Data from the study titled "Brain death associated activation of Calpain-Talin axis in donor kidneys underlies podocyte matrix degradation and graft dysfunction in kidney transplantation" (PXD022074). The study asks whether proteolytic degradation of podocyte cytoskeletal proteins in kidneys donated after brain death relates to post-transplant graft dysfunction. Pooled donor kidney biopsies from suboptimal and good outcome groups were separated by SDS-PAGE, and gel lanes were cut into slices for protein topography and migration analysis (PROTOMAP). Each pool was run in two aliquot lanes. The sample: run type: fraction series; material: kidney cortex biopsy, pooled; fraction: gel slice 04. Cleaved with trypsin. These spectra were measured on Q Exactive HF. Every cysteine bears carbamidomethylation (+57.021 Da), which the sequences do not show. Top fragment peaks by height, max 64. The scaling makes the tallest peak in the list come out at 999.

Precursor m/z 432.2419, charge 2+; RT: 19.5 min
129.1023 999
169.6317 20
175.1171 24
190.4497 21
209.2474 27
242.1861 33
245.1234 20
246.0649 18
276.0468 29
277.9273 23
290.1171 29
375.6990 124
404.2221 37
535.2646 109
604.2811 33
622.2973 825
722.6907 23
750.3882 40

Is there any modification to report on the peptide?
No, nothing to report.

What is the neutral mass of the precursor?
In daltons, 862.469, from (m/z − 1.00728) × 2.

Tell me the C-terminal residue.
Arginine, R.

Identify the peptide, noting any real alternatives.
IKSMAASR (very high, 99%)

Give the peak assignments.
m/z 175.1171: y1
m/z 404.2221: y4
m/z 535.2646: y5
m/z 622.2973: y6
m/z 750.3882: y7
m/z 375.6990: y7(2+)
m/z 242.1861: b2
m/z 245.1234: y2-NH3
m/z 604.2811: y6-H2O
m/z 290.1171: internal SMA

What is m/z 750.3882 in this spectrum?
The signal at m/z 750.3882 is annotated y7: the last 7 residues (KSMAASR), charge 1+.

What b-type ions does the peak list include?
b2.

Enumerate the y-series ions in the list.
y1, y4, y5, y6 and y7.

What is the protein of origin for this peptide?
Spectrin alpha chain, non-erythrocytic 1 (SPTAN1, Q13813), residues 1749 to 1756.